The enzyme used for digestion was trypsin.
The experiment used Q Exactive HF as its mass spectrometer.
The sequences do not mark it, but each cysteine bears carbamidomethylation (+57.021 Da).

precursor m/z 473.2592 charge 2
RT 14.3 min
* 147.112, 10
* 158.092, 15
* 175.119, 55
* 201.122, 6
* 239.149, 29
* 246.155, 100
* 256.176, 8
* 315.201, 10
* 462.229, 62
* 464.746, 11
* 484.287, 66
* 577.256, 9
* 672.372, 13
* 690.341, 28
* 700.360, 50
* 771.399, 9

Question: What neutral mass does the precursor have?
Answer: 944.504 Da; that is (m/z − 1.00728) times 2.

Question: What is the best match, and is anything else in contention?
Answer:
  VRLN(deam)SEAR 0.99

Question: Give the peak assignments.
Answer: 175.119: y_1, 246.155: y_2, 462.229: y_4, 577.256: y_5, 690.341: y_6, 256.176: b_2, 484.287: b_4, 700.360: b_6, 771.399: b_7, 158.092: y_1-NH3, 239.149: b_2-NH3, 464.746: precursor-NH3++